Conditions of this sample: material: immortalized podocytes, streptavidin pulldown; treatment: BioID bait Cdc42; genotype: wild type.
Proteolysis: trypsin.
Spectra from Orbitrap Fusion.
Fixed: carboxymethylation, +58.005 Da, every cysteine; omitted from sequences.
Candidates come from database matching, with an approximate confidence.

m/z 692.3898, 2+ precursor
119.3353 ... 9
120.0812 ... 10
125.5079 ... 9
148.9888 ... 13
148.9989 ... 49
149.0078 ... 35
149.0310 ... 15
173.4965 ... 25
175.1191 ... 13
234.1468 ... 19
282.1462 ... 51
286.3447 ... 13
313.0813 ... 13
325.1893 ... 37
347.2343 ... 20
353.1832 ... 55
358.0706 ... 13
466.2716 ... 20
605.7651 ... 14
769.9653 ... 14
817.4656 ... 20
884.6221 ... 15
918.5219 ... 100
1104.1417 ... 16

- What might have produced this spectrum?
  (pyro)-QGLAITDEILLSK [0.99]

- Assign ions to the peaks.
  918.5219: y8
353.1832: b4
282.1462: b3
325.1893: a4
466.2716: b5
817.4656: y7
347.2343: y3
234.1468: y2

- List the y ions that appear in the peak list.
  y2, y3, y7 and y8.

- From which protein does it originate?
  Poly(A) polymerase alpha (PAPOLA, P51003), residues 343 to 355.

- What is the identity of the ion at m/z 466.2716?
  That peak, m/z 466.2716, is b5: the first 5 residues (QGLAI), charge 1+.

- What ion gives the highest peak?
  At m/z 918.5219: y8, corresponding to the last 8 residues (TDEILLSK), charge 1+.